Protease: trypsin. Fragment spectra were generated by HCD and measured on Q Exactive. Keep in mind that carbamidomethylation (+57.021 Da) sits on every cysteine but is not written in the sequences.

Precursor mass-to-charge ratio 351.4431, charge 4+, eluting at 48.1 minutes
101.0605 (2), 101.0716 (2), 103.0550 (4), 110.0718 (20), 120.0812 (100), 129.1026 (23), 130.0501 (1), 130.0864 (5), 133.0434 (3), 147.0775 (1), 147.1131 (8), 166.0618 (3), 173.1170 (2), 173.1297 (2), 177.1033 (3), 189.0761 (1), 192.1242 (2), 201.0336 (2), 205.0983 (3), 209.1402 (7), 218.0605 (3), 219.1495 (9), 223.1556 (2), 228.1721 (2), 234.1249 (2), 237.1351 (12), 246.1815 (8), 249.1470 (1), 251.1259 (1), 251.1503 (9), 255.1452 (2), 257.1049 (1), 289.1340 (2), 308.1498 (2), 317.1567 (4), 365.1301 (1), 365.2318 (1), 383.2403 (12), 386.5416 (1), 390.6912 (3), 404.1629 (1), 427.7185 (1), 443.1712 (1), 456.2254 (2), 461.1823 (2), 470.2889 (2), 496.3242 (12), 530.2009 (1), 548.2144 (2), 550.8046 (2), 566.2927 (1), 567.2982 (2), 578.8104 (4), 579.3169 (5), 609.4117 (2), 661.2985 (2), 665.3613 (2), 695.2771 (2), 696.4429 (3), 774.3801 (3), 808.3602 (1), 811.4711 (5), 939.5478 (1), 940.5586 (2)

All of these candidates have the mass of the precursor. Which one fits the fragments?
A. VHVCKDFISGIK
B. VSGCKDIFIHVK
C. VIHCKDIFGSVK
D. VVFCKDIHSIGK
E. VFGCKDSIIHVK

Option E.

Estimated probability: 99%
Peak identities: 110.0718 = imm(H), 120.0812 = imm(F), 129.1026 = y1-H2O, 130.0864 = y1-NH3, 133.0434 = imm(C(cam)), 147.1131 = y1, 177.1033 = int FG-CO, 192.1242 = y3^2, 205.0983 = int FG, 209.1402 = int HV-CO, 218.0605 = int GC, 219.1495 = a2, 223.1556 = int IH-CO, 228.1721 = y2-H2O, 237.1351 = int HV, 246.1815 = y2, 251.1503 = int IH, 289.1340 = int CK, 365.1301 = int FGC, 365.2318 = y3-H2O, 383.2403 = y3, 404.1629 = int CKD, 461.1823 = int GCKD, 470.2889 = y8^2, 496.3242 = y4, 578.8104 = y10^2, 579.3169 = y10^2+i, 609.4117 = y5, 696.4429 = y6, 811.4711 = y7